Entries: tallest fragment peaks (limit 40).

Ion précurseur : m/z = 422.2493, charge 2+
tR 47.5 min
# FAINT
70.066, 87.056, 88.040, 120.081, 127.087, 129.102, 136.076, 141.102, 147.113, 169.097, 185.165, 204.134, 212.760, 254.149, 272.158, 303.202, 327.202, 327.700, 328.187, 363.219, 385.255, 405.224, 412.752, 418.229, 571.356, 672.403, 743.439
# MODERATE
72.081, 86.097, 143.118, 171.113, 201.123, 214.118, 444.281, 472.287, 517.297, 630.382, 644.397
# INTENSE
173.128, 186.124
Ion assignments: 147.113 y1 +K; 204.134 y2 +G; 303.202 y3 +V; 418.229 y4 +D; 517.297 y5 +V; 630.382 y6 +L; 214.118 b2 +NV; 327.202 b3 +L; 129.102 y1-H2O; 87.056 a1; 186.124 a2; 328.187 int(LVD); 72.081 immonium V; 86.097 immonium L/I; 88.040 immonium D
Best hit: NVLVDVGK
Assignment confidence: 0.99
Theoretical neutral mass: 842.4862 Da | Mass error: -2.5 ppm | Backbone bonds with an ion: 6 of 7 | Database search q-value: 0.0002 | Order not fixed by the main ion series: N1-V2
Likely co-fragmented peptide: VATVSLPR [z=2] - 171.113 b2; 272.158 b3; 385.255 y3; 472.287 y4; 571.356 y5; 672.403 y6; 743.439 y7

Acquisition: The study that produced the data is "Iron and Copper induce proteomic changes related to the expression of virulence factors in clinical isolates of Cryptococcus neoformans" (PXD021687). Source organism: Cryptococcus neoformans VNI. Sample details: strain: clinical isolate 2807 (VNI); material: cytoplasmic protein extract of yeast cells; medium: minimal medium. Proteolytic enzyme: trypsin. The data come from Q Exactive HF.